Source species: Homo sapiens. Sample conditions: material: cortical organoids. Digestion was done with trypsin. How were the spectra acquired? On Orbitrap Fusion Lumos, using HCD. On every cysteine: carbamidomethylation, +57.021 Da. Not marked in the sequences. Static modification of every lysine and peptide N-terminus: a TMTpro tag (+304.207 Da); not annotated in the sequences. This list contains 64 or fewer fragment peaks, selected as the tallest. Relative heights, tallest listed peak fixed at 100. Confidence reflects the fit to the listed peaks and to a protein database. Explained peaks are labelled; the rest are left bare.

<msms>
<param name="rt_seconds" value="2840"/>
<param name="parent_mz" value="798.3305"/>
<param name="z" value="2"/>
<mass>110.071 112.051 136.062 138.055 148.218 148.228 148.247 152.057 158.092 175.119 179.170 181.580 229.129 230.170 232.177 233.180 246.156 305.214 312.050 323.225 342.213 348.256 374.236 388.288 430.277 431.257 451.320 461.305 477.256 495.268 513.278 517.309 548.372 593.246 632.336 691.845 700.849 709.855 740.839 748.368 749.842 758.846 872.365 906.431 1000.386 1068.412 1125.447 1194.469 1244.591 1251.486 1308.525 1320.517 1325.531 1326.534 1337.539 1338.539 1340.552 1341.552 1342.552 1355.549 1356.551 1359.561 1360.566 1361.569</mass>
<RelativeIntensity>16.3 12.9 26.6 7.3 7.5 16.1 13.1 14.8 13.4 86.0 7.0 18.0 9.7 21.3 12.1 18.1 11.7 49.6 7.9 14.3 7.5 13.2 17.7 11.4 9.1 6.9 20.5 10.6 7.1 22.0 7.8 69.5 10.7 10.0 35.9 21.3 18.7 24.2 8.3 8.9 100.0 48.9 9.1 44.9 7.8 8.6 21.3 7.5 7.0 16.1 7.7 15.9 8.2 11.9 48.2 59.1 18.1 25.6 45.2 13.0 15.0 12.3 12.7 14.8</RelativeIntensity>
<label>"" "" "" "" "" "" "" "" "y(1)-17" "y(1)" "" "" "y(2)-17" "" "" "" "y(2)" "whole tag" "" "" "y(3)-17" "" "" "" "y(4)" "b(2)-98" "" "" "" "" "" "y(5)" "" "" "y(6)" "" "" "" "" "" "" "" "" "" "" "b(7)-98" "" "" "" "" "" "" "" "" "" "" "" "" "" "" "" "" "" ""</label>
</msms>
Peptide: S[+79.9663]GCCDDSALAR - very high, 99%
Molecular formula: C52[13C]7H100N17[15N]2O26PS2 | Protein match: Calmodulin-regulated spectrin-associated protein 3 (CAMSAP3, Q9P1Y5) | Position in protein: 1020-1030 | Organism: Homo sapiens | Neutral mass: 1594.646 Da